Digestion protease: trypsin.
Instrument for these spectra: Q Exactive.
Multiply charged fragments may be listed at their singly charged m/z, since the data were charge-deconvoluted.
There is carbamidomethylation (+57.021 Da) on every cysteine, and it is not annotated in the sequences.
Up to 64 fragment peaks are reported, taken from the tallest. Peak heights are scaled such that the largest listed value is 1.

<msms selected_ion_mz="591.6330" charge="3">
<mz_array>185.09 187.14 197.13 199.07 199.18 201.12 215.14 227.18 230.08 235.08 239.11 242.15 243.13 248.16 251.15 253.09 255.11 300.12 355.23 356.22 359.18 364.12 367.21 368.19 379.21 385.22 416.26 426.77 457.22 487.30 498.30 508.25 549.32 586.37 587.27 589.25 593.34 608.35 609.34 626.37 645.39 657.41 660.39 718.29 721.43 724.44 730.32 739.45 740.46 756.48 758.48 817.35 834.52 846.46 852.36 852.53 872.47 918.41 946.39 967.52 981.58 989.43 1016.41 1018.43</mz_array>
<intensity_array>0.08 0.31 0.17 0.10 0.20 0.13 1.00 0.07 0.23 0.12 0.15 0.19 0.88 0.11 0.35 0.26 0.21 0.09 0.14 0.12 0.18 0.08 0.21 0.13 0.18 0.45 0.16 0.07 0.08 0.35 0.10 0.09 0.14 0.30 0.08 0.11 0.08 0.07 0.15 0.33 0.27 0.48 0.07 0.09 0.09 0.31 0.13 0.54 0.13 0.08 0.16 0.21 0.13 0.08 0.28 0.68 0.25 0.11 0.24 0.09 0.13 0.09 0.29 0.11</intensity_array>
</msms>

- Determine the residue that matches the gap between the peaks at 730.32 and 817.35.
  The residue mass of serine (S) is 87.03, which matches the gap of 87.03.

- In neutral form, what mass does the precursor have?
  1771.877 Da, where the mass equals 3 times (m/z − 1.00728).

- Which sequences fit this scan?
  GRQDGSESEAVAVALAGR
Conf.: 99%
Close rivals: -

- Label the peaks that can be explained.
  416.26 -> y4, 457.22 -> b4, 487.30 -> y5, 586.37 -> y6, 657.41 -> y7, 730.32 -> b7, 739.45 -> y8-NH3, 756.48 -> y8, 817.35 -> b8, 946.39 -> b9

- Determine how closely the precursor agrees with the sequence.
  The calculated m/z is 591.6344, so the error is -2.3 ppm.